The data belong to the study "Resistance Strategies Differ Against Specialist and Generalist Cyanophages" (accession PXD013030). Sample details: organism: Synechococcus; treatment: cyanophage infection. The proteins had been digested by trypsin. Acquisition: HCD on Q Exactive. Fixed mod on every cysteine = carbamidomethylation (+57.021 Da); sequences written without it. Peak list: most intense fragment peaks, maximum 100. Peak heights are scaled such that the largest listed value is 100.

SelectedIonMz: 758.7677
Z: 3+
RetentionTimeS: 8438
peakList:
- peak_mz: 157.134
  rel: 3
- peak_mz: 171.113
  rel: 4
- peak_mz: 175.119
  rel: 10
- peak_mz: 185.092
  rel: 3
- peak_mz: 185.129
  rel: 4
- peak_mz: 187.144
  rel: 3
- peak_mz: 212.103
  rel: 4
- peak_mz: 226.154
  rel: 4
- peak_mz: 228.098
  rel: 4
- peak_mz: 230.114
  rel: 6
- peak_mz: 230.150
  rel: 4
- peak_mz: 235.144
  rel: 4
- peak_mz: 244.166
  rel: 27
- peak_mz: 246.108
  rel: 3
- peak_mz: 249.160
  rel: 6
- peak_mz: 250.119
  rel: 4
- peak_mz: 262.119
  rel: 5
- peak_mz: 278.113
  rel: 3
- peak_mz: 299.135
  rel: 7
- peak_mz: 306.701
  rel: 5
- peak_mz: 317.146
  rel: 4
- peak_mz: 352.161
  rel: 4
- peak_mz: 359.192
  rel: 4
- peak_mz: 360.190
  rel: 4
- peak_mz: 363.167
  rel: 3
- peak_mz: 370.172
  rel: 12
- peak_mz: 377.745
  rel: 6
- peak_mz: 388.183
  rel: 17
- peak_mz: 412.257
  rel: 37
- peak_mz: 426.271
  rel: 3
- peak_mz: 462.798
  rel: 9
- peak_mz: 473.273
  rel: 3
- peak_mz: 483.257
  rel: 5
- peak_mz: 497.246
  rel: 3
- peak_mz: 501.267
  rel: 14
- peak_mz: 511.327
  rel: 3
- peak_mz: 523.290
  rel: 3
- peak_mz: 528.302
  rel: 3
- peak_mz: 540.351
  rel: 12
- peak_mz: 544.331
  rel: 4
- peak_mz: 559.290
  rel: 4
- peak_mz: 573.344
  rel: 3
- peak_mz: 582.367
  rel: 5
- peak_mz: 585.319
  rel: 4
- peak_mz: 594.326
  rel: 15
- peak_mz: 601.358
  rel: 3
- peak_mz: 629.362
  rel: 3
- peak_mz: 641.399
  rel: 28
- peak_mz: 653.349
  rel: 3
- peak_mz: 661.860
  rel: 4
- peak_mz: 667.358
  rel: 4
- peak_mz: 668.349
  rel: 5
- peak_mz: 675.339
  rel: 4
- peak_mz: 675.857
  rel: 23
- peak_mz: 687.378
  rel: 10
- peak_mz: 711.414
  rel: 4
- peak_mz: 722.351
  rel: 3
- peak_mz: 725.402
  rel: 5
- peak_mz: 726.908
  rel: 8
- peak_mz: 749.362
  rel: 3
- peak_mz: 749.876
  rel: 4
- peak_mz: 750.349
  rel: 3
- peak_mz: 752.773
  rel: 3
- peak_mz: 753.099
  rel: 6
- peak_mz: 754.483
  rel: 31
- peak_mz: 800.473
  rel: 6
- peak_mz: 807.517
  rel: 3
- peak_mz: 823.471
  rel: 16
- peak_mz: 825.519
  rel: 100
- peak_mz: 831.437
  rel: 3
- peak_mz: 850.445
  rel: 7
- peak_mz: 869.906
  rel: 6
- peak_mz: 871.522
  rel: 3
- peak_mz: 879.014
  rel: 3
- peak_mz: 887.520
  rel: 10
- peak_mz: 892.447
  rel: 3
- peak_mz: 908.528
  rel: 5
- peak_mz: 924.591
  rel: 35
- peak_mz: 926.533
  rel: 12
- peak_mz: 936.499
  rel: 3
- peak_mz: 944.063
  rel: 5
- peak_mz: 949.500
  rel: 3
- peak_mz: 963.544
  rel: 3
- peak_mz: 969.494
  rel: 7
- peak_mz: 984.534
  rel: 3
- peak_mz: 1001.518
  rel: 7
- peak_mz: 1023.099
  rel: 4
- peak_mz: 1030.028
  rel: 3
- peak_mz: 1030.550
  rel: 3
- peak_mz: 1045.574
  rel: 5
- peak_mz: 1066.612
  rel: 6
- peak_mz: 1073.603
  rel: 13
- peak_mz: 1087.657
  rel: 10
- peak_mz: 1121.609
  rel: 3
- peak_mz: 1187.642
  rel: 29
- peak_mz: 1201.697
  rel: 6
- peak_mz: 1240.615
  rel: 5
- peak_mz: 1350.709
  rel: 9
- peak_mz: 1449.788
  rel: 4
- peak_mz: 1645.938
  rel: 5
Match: AASSAIKPVTFNYVALTKPAPK, probability 99%
Modifications: none; Formula: C106H172N26O29; Calculated mass: 2273.2784 Da; Bond coverage: 16 of 21; Measured neutral mass: 2273.281 Da; Order not fixed by the main ion series: P8-T10, P19-A20, P21-K22
Annotated peaks: y2 = 244.166 | y4 = 412.257 | y5 = 540.351 | y6 = 641.399 | y7 = 754.483 | y7^2+ = 377.745 | y8 = 825.519 | y9 = 924.591 | y9^2+ = 462.798 | y10 = 1087.657 | y10^2+ = 544.331 | y11 = 1201.697 | y11^2+ = 601.358 | y15 = 1645.938 | y15^2+ = 823.471 | y16^2+ = 887.520 | y17^2+ = 944.063 | y19^2+ = 1023.099 | y20^2+ = 1066.612 | y20^3+ = 711.414 | b3 = 230.114 | b4 = 317.146 | b5 = 388.183 | b6 = 501.267 | b7 = 629.362 | b10 = 926.533 | b11 = 1073.603 | b12 = 1187.642 | b12^2+ = 594.326 | b13 = 1350.709 | b13^2+ = 675.857 | b14 = 1449.788 | y2-18 = 226.154 | y8-18 = 807.517 | y16-17^2+ = 879.014 | b3-18 = 212.103 | b4-18 = 299.135 | b5-18 = 370.172 | b6-18 = 483.257 | b10-18 = 908.528 | b11-18^2+ = 528.302 | b12-18^2+ = 585.319 | a5 = 360.190 | a6 = 473.273 | prec-18^3+ = 752.773 | prec-17^3+ = 753.099 | internal AI-28 = 157.134 | internal VA = 171.113 | internal AI = 185.129 | internal ASS-18 = 228.098 | internal TK = 230.150 | internal ASS = 246.108 | internal NY-28 = 250.119 | internal FN = 262.119 | internal NY = 278.113 | internal SSAI = 359.192 | internal TFN = 363.167 | internal KPVT = 426.271 | internal PVTFN = 559.290 | internal PVTFNY = 722.351